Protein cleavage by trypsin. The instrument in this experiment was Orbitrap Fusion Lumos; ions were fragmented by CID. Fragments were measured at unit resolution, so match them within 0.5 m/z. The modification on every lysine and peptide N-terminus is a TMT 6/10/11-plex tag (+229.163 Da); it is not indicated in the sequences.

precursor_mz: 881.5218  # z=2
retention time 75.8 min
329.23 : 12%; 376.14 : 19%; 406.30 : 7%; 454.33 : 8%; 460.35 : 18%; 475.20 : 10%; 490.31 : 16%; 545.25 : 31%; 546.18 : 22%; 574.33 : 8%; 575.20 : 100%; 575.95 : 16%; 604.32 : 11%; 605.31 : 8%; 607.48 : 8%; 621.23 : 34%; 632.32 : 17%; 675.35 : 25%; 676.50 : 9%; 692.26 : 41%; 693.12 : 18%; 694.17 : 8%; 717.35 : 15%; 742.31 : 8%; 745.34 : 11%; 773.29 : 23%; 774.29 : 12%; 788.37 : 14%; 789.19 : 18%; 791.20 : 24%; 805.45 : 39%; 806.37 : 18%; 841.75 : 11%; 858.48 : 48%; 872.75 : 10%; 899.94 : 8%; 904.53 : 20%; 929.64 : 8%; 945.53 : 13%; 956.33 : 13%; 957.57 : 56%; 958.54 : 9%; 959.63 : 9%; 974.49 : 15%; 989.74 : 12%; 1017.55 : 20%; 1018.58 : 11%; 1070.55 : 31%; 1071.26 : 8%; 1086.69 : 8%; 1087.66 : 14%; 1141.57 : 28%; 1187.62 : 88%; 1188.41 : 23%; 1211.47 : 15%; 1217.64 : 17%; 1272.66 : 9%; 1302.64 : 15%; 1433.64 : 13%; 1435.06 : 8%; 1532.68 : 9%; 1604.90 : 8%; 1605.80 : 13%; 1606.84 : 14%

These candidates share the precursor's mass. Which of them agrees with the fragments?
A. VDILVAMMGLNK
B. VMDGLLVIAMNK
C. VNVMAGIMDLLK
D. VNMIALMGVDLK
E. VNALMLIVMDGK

It's B: VMDGLLVIAMNK.

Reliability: 0.99
Interpreted peaks: b1+ 329.23, y1+ 376.14, b2+ 460.35, y2+ 490.31, b3+ 575.20, a4+ or y3-NH3+ 604.32, y3+ 621.23, b4+ 632.32, y4-NH3+ 675.35, y4-NH3+ isotope 676.50, y4+ 692.26, y4+ isotope 693.12, a5+ or y11++ 717.35, b5+ 745.34, y5-NH3+ 788.37, y5+ 805.45, y5+ isotope 806.37, b6+ 858.48, parent-H2O++ 872.75, y6+ 904.53, a7+ 929.64, b7+ 957.57, b7+ isotope 958.54, y7+ 1017.55, y7+ isotope 1018.58, b8+ 1070.55, b9+ 1141.57, y9+ 1187.62, b10+ 1272.66, y10+ 1302.64, y11+ 1433.64